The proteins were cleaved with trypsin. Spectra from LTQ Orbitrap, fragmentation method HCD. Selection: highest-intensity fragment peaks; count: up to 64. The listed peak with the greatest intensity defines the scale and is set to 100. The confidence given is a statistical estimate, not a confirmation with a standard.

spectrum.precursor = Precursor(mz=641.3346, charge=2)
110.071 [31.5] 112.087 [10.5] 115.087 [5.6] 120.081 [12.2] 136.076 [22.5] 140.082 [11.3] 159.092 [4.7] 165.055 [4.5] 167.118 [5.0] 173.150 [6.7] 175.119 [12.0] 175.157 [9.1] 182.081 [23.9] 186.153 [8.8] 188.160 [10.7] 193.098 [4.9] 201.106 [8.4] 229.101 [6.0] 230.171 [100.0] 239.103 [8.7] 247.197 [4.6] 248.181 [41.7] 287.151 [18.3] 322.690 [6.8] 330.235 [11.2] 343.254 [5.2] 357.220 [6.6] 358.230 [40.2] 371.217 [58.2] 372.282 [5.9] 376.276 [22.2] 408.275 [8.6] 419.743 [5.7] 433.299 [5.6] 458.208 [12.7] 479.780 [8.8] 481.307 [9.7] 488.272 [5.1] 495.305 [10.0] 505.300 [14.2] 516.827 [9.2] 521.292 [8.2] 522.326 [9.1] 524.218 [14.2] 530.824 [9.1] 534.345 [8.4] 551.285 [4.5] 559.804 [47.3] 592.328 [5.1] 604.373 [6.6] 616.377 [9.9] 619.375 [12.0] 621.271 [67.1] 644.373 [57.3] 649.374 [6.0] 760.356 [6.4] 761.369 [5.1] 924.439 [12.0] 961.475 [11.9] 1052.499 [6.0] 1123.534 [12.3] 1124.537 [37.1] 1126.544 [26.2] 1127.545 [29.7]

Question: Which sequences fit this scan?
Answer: [TMT6plex]-QFRPPMGGY, confident, 98%

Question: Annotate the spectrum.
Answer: imm. R-NH3 (112.09) | imm. F (120.08) | imm. Y (136.08) | y1 (182.08) | cleaved tag (230.17) | y2 (239.10) | a1 (330.24) | b1 (358.23) | b4-NH3^2+ (371.22) | b5-NH3^2+ (419.74) | b2-NH3 (488.27) | b2 (505.30) | y5 (524.22) | y6 (621.27) | b3-NH3 (644.37) | y8 (924.44)

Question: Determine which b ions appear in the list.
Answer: b1 and b2.

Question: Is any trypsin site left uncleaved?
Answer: No missed cleavages.

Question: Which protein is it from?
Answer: ADP-sugar pyrophosphatase (NUDT5, Q9UKK9), residues 82 to 90.

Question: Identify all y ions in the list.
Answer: y1, y2, y5, y6 and y8.